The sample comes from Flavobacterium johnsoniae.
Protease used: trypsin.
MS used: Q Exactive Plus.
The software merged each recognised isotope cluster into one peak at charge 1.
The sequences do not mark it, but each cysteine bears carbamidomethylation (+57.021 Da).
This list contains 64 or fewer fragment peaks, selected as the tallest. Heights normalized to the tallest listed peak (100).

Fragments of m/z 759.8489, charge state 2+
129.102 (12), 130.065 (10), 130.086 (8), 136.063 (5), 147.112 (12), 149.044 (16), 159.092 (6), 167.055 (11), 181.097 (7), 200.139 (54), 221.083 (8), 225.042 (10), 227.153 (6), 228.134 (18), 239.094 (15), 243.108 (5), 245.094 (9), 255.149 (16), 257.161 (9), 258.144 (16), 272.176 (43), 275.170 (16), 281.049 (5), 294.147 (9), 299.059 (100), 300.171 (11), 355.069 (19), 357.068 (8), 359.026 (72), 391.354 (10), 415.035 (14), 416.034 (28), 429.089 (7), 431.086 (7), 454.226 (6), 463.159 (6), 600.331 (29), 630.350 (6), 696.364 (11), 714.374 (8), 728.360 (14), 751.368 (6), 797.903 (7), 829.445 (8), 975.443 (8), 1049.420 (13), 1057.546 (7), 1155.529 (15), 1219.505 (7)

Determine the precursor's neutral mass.
With 1.00728 as the proton mass, (m/z − 1.00728) × 2 = 1517.683 Da.

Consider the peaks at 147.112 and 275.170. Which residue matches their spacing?
Measured gap 128.058 versus residue mass 128.059: a match to glutamine (Q).

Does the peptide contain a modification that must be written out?
Yes, namely oxidation on M5.

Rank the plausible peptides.
1. WLEDM[Oxidation]NNPEVQK - 99%

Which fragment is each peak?
y1 (147.11), y2 (275.17), y5 (600.33), y6 (714.37), y8 (975.44), y10 (1219.51), b2 (300.17), y1-H2O (129.10), y1-NH3 (130.09), y2-H2O (257.16), y2-NH3 (258.14), y6-H2O (696.36), y10-CH4SO (1155.53), a2 (272.18), internal-PEVQ (454.23), imm W (159.09)

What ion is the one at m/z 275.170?
m/z 275.170 is labelled y2, which refers to the last 2 residues (QK), charge 1+.

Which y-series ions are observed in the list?
y1, y2, y5, y6, y8 and y10.

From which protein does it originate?
prolyl oligopeptidase (SAMN05444388_102614, A0A1M5JMP6), residues 47 to 58.

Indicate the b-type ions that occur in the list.
b2.